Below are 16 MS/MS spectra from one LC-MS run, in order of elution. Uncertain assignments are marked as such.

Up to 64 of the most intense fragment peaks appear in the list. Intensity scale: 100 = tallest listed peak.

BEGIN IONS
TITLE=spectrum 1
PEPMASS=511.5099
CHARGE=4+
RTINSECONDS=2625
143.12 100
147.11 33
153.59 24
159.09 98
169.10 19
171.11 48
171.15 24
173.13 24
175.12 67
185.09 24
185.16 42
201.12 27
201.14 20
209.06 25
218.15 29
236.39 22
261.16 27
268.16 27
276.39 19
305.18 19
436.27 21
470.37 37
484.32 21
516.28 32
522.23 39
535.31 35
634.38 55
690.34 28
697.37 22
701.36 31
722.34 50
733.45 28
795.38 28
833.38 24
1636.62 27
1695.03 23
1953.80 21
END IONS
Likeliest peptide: RHAVAVVGYDWSGAGPGTNK at M+1 (0.90)
Molecular formula: C90H136N28O27
Ions assigned: 147.11: y1, 261.16: y2, 516.28: y5, 701.36: y8, 535.31: b5, 268.16: b5++, 634.38: b6, 733.45: b7, 159.09: imm(W)

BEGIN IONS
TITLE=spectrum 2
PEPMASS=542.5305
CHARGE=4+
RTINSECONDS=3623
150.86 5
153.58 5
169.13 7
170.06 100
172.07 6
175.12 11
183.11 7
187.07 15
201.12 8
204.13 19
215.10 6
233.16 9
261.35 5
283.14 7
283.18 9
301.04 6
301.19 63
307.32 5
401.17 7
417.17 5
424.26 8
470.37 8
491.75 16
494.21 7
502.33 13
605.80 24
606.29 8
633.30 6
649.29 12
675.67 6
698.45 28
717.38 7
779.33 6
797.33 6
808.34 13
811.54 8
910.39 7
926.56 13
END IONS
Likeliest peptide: GSFKGESDFGEVDLPVGGLKK at M+1 (0.90)
Molecular formula: C97H152N24O32
Ions assigned: 502.33: y5, 698.45: y7, 811.54: y8, 926.56: y9, 606.29: b6, 808.34: b8

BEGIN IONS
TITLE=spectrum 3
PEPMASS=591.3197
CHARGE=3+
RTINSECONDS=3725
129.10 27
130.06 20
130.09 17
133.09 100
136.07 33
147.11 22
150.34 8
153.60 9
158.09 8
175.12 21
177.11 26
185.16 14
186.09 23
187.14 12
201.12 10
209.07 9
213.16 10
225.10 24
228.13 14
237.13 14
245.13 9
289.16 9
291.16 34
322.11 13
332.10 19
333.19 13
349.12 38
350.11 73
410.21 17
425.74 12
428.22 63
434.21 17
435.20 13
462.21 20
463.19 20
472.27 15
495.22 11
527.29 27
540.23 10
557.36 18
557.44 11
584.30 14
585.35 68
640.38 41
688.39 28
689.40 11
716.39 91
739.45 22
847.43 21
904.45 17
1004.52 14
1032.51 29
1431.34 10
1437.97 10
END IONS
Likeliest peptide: RPFALMMGQVLVHSGK at M+1 (0.99)
Molecular formula: C79H131N23O19S2
Ions assigned: 147.11: y1, 291.16: y3, 428.22: y4, 527.29: y5, 640.38: y6, 739.45: y7, 201.12: b3++, 472.27: b4, 585.35: b5, 716.39: b6, 847.43: b7, 904.45: b8, 1032.51: b9, 129.10: y1-H2O, 130.09: y1-NH3, 410.21: y4-H2O, 425.74: y8-NH3++, 237.13: b2-NH3, 557.36: a5, 688.39: a6, 1004.52: a9, 158.09: int(GQ-CO), 185.16: int(VL-CO), 186.09: int(GQ), 213.16: int(VL), 225.10: int(HS), 228.13: int(QV), 245.13: int(PF)

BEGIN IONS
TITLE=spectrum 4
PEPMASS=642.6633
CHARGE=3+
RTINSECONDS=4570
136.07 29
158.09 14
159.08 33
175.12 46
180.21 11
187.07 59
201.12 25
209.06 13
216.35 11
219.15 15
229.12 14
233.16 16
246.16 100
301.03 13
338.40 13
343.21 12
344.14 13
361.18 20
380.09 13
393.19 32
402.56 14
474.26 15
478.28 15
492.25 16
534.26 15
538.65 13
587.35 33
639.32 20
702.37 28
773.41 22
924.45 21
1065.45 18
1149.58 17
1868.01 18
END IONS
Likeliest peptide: DAVPSHAVFVEADLLDAR at M+1 (0.99)
Molecular formula: C85H133N23O28
Ions assigned: 175.12: y1, 246.16: y2, 361.18: y3, 474.26: y4, 587.35: y5, 702.37: y6, 773.41: y7, 187.07: b2, 924.45: b9, 158.09: y1-NH3, 492.25: y9-H2O++, 159.08: a2, 201.12: int(VE-CO), 229.12: int(VE), 393.19: int(PSHA), 639.32: int(PSHAVF)

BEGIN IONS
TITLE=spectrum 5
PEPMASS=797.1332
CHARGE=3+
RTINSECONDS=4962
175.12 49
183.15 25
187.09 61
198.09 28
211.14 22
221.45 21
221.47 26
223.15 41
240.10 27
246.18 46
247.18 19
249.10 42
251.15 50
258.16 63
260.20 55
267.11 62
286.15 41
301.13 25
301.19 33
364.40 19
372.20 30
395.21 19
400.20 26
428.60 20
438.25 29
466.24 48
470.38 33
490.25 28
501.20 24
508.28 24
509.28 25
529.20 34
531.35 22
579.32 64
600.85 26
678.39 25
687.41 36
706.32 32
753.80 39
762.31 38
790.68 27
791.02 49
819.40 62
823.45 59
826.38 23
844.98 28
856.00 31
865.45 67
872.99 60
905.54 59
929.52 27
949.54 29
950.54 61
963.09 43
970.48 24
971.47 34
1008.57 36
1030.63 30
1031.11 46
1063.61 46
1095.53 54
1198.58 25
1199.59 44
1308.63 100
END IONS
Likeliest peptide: ASGIHLVLATQRPSVDVLTGLIK at M+1 (0.90)
Molecular formula: C107H186N30O31
Ions assigned: 260.20: y2, 531.35: y5, 856.00: y16++, 905.54: y17++, 1030.63: y19++, 466.24: b5, 579.32: b6, 678.39: b7, 823.45: b16++, 872.99: b17++, 929.52: b18++, 1008.57: b20++, 198.09: b3-H2O, 438.25: a5, 395.21: int(SGIH)

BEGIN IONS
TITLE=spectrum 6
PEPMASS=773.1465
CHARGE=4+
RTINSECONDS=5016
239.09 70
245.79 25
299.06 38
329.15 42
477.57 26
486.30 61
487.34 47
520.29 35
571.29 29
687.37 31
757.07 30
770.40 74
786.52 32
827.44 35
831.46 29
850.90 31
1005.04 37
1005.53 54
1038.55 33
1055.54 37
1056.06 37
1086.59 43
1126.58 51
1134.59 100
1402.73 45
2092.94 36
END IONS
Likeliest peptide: AQESGFSIGTTGSVLIHHFGMVTQDAIKR at M+2 (0.90)
Molecular formula: C135H215N39O42S
Ions assigned: 487.34: y4, 831.46: y7, 1402.73: y12, 770.40: y13++, 1005.04: y18++, 1134.59: y21++, 329.15: b3

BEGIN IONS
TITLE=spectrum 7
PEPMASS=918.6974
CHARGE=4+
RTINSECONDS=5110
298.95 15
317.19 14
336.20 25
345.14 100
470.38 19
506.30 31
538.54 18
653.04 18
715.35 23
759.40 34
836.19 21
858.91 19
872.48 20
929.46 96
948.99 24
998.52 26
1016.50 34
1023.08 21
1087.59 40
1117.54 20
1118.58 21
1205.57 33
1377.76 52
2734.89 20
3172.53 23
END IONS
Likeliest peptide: VHVLDFDKEEEFVEEVPVTPQSTSPSDEAIAAR at M+1 (0.60)
Ions assigned: 317.19: y3, 929.46: y9, 1016.50: y10, 1117.54: y11, 715.35: y14++, 336.20: b3, 858.91: b14++

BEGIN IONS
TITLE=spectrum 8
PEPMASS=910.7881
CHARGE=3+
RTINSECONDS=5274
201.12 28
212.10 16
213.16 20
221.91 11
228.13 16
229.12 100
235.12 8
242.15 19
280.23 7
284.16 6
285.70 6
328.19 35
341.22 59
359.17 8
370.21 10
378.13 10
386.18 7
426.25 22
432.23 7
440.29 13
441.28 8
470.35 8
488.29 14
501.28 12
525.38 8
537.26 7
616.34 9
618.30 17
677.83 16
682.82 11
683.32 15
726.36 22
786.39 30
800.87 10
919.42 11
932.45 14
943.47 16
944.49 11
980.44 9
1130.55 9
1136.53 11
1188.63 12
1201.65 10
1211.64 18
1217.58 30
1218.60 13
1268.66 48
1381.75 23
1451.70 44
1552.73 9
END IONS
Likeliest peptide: VEVLQQFGYLTPHGQLTAEGEWAR at M+1 (0.70) or VEVLQ[Deamidated]QFGYLTPHGQLTAEGEWAR (0.10) or VEVLQQ[Deamidated]FGYLTPHGQLTAEGEWAR (0.10)
Either deamidation, or the instrument picked a heavier isotope.
Ions assigned for the leading candidate: 432.23: y3, 618.30: y5, 919.42: y8, 1217.58: y11, 677.83: y12++, 1451.70: y13, 726.36: y13++, 1552.73: y14, 943.47: y17++, 229.12: b2, 328.19: b3, 1136.53: y20-NH3++, 201.12: a2, 341.22: int(VLQ), 370.21: int(LQQ)

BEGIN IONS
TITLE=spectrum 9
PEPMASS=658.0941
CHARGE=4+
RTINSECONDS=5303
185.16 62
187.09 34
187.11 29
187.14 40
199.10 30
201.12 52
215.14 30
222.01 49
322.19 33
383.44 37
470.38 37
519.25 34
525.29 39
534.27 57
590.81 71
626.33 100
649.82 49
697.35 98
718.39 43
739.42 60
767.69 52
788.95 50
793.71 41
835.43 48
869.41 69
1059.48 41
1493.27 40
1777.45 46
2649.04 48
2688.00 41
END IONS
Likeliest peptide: VLEIDRHSVMAIAGVPATAYEMVR at M+1 (0.90)
Molecular formula: C115H190N32O34S2
Ions assigned: 534.27: y4, 697.35: y5, 869.41: y7, 519.25: y9++, 525.29: b9++, 590.81: b10++, 626.33: b11++, 718.39: b13++, 185.16: a2

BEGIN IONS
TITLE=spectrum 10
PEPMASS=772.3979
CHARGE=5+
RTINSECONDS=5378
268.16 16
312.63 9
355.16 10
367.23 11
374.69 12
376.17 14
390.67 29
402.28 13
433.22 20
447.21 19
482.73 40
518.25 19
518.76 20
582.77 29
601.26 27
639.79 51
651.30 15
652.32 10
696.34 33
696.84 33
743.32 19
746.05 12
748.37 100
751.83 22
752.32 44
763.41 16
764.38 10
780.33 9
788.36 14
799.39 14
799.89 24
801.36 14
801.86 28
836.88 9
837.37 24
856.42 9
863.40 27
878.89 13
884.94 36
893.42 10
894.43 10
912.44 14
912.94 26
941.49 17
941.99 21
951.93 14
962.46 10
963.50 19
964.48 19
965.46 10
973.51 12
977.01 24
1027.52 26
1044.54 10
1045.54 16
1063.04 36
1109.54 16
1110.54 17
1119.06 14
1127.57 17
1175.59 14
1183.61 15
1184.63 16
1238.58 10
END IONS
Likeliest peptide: HAYHDVGLAAENLVLQATALGLASHQMAGYHVDKVR at M+2 (0.95)
Molecular formula: C170H267N51O50S
Ions assigned: 402.28: y3, 973.51: y8, 1175.59: y10, 652.32: y11++, 764.38: y13++, 799.89: y14++, 856.42: y15++, 884.94: y16++, 941.49: y17++, 977.01: y18++, 1027.52: y19++, 1063.04: y20++, 1183.61: y22++, 312.63: b5++, 780.33: b7, 390.67: b7++, 893.42: b8, 447.21: b8++, 482.73: b9++, 518.25: b10++, 582.77: b11++, 639.79: b12++, 696.34: b13++, 1044.54: b20++, 518.76: b10++ 13C, 696.84: b13++ 13C, 894.43: b8 13C, 941.99: y17++ 13C

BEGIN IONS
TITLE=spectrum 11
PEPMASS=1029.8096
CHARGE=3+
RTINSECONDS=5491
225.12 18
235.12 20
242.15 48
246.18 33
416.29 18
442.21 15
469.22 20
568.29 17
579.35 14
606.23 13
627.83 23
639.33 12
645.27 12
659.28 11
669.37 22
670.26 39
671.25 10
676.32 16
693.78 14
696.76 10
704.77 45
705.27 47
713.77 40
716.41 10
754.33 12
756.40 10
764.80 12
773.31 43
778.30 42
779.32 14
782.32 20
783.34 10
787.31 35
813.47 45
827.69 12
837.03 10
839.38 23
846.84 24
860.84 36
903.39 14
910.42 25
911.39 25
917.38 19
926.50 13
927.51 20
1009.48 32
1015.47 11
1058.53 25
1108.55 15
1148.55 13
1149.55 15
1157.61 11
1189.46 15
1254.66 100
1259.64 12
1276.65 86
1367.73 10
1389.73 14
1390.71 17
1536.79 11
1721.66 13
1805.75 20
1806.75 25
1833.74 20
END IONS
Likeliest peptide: LQC[Carbamidomethyl]DQHEFMQSFFLPVMNPHYAVVK and a sodium ion in place of a proton (+21.982 Da), position not fixed by the fragments (0.90)
Ions assigned: 246.18: y2, 416.29: y4, 579.35: y5, 716.41: y6, 813.47: y7, 927.51: y8, 1058.53: y9, 1157.61: y10, 1254.66: y11, 627.83: y11++, 1367.73: y12, 242.15: b2, 645.27: b5, 782.32: b6, 606.23: b9++, 670.26: b10++, 713.77: b11++, 787.31: b12++, 860.84: b13++, 1833.74: b14, 917.38: b14++, 225.12: b2-NH3, 704.77: b11-H2O++, 705.27: b11-NH3++, 778.30: b12-H2O++, 754.33: a6, 235.12: int(PH), 442.21: int(PVMN), 469.22: int(PHYA), 568.29: int(PHYAV), 676.32: int(PVMNPH)

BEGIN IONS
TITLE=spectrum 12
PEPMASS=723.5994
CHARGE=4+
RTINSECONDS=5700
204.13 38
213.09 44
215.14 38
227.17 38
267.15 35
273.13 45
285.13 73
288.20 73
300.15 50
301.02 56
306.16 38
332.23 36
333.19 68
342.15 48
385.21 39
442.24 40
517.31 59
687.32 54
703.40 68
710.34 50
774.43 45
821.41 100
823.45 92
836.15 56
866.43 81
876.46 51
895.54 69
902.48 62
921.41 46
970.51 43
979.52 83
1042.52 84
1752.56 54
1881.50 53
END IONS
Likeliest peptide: FHGAPTLVLYHADC[Carbamidomethyl]SDGFGAAWAIWK at M+1 (0.90)
Molecular formula: C136H188N34O35S
Ions assigned: 333.19: y2, 517.31: y4, 703.40: y5, 774.43: y6, 902.48: y8, 285.13: b2, 342.15: b3, 306.16: b6++, 823.45: b8, 921.41: b17++, 442.24: int(AWAI)

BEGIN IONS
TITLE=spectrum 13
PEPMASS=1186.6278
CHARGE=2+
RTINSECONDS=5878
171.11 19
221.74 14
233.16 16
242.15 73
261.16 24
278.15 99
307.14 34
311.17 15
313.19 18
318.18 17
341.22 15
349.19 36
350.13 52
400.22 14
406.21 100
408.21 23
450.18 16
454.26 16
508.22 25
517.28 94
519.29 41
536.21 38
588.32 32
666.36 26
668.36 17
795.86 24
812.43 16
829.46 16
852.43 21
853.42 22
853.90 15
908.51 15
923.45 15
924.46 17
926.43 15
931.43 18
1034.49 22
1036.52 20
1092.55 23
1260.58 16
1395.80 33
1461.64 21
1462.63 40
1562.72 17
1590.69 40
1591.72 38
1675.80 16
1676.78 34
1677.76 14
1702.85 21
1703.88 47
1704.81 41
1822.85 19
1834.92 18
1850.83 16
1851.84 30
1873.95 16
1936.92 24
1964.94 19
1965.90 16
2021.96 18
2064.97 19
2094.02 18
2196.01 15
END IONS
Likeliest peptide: AGLVASPGC[Carbamidomethyl]YPTAAILQLAPLC[Carbamidomethyl]K at M+1 (0.90)
Molecular formula: C106H175N27O30S2
Ions assigned: 307.14: y2, 517.28: y4, 588.32: y5, 829.46: y7, 1395.80: y13, 242.15: b3, 341.22: b4, 812.43: y7-NH3

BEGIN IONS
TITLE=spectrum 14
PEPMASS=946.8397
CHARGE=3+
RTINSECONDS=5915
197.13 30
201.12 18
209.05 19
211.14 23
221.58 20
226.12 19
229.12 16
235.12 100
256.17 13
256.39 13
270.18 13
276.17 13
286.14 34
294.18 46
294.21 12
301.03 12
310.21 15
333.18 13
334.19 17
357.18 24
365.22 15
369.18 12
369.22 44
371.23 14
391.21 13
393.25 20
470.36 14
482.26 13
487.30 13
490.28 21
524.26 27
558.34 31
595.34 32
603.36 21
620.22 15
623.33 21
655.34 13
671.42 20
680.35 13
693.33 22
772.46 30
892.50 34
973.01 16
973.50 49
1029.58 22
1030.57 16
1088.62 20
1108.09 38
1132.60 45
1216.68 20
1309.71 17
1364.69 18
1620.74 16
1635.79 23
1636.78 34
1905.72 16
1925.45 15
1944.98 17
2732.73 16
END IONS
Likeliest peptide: AAFPHVGVLPVIGDVTMPERVEEVFK at M+2 (0.90)
Molecular formula: C131H206N32O36S
Ions assigned: 294.18: y2, 393.25: y3, 197.13: y3++, 1132.60: y9, 1364.69: y11, 1635.79: y14, 1944.98: y17, 973.01: y17++, 524.26: b5, 623.33: b6, 680.35: b7, 892.50: b9, 1088.62: b11, 276.17: y2-H2O, 595.34: a6, 256.17: int(VGV), 270.18: int(GVL), 286.14: int(IGD), 310.21: int(VLP), 334.19: int(PHV), 391.21: int(PHVG), 482.26: int(PVIGD), 490.28: int(PHVGV), 603.36: int(PHVGVL), 973.50: y17++ 13C, 1636.78: y14 13C

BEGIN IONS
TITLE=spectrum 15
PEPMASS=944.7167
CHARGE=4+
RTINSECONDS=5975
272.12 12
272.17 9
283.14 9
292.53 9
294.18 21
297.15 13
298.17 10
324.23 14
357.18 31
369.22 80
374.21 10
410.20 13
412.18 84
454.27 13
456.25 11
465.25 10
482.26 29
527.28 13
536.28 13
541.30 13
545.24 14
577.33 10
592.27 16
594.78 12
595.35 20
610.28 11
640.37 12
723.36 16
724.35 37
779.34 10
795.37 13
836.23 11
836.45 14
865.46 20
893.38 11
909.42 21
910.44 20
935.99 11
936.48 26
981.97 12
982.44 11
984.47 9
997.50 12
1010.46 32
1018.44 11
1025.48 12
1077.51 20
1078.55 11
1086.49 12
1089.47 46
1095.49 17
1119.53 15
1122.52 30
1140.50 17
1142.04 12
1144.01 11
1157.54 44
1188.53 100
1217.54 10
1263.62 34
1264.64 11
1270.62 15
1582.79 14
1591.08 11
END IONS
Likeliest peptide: YFEQQGHQAVPSSPLIPQADPTLLFTNAGMNQFK at M+1 (0.85)
Molecular formula: C171H256N44O51S
Ions assigned: 294.18: y2, 536.28: y4, 724.35: y6, 795.37: y7, 909.42: y8, 1010.46: y9, 1157.54: y10, 1270.62: y11, 1018.44: b8, 1089.47: b9, 545.24: b9++, 1188.53: b10, 594.78: b10++, 1140.50: y10-NH3, 283.14: a2, 412.18: a3, 272.12: int(PSS), 297.15: int(PQA), 298.17: int(SPL), 324.23: int(PLI), 482.26: int(PSSPL), 595.35: int(PSSPLI), 610.28: int(PQADPT)

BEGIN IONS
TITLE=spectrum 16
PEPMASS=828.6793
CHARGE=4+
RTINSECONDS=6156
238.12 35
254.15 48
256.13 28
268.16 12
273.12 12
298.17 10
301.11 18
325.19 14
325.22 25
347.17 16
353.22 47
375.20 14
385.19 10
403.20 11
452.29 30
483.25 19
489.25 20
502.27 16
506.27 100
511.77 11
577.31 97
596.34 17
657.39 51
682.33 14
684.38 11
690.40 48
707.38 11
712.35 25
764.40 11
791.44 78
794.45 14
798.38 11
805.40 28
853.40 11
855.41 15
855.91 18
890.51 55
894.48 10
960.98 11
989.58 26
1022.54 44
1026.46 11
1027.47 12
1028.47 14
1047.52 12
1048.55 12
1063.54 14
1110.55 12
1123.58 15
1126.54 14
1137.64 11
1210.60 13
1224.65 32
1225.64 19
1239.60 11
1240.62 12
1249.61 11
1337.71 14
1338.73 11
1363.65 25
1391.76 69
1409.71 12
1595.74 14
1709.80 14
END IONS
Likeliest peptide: AQFPSESHLLEGLGENPLPASFVVTLAPSFR at M+1 (0.90)
Molecular formula: C152H232N38O45
Ions assigned: 506.27: y4, 577.31: y5, 690.40: y6, 791.44: y7, 890.51: y8, 989.58: y9, 1391.76: y13, 347.17: b3, 1110.55: b10, 1239.60: b11, 1409.71: b13, 1595.74: b15, 798.38: b15++, 1709.80: b16, 855.41: b16++, 489.25: y4-NH3, 238.12: int(PAS-H2O), 256.13: int(PAS), 301.11: int(GEN), 325.19: int(NPL), 403.20: int(PASF), 502.27: int(PASFV), 855.91: b16++ 13C

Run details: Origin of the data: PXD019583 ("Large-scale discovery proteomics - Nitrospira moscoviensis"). The sample was sourced from Nitrospira moscoviensis. Recorded for this sample: run type: fraction series; strain: M-1; genome: NZ_CP011801.1; material: cells; medium: NOB mineral salts medium with nitrite; setting: membrane bioreactor, steady state; extract: soluble protein fraction, high pH reversed-phase fractionated; fraction: high pH fraction 8. Enzymatic digestion was performed using trypsin. MS instrument: Q Exactive.